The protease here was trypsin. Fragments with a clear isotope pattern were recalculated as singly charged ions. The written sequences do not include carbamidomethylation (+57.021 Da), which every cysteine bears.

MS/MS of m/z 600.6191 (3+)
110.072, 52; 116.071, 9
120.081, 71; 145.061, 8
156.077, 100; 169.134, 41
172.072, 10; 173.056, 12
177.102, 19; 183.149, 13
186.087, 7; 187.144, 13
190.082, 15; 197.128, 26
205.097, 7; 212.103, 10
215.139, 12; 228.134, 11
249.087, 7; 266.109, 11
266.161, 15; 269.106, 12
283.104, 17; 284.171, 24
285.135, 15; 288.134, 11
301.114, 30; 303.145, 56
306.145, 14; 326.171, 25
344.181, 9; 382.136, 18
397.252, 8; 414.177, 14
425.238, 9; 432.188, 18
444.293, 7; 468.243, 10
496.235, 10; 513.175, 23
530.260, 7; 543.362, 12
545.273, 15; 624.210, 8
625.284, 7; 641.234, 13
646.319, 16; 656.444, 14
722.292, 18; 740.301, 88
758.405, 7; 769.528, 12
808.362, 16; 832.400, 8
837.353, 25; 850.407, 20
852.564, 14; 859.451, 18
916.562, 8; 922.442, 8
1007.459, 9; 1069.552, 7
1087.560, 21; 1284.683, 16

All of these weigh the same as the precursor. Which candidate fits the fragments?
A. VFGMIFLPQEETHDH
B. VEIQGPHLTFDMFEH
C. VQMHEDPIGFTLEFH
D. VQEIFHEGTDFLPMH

Option C.

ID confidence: near certain
Fragment matches:
ion	m/z
y(1)	156.077
y(2)	303.145
y(3)	432.188
y(4)	545.273
y(5)	646.319
y(7)	850.407
b(2)	228.134
b(4)	496.235
b(5)	625.284
b(6)	740.301
b(7)	837.353
b(9)	1007.459
y(2)-H2O	285.135
y(3)-H2O	414.177
y(7)-H2O	832.400
b(6)-H2O	722.292
int GF-CO	177.102
int TL-CO	187.144
int TL-H2O	197.128
int GF	205.097
int TL	215.139
int MH	269.106
int GFT-H2O	288.134
int GFT	306.145
int DPI	326.171
int TLE	344.181
int HED	382.136
int MHED	513.175
imm. H	110.072
imm. F	120.081